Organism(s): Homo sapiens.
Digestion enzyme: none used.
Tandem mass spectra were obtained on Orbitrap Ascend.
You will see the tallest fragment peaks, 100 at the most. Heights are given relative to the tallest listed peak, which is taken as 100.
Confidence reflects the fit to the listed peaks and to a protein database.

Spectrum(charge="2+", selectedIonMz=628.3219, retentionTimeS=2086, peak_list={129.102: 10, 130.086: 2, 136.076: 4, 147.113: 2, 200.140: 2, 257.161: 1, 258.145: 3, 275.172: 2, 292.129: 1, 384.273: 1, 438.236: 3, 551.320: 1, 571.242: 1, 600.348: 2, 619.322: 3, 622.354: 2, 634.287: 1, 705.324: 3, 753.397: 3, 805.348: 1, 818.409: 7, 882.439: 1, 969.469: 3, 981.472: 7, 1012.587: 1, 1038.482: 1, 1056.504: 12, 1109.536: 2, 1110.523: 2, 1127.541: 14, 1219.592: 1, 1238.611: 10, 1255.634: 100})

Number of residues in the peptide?
Length: 11 residues.

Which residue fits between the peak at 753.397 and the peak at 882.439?
For a gap of 129.042, the match is glutamate (E), with residue mass 129.043.

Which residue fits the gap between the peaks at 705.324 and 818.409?
The gap is 113.085, which matches leucine or isoleucine (L/I), residue mass 113.084.

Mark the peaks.
y1-H2O (129.102) | y1-NH3 (130.086) | Imm-Y (136.076) | y1 (147.113) | b2 (200.140) | y2-H2O (257.161) | y2-NH3 (258.145) | y2 (275.172) | y3 (438.236) | y4 (551.320) | precursor-H2O++ (619.322) | y5 (622.354) | b6 (634.287) | b7 (705.324) | y6 (753.397) | b8 (818.409) | y7 (882.439) | y8 (969.469) | b9 (981.472) | y9 (1056.504) | b10 (1109.536) | y10-NH3 (1110.523) | y10 (1127.541) | precursor (1255.634)

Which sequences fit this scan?
1. KASSEMALYQK: 0.99

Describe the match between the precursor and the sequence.
m/z (calc) = 628.3212; error = +1.1 ppm.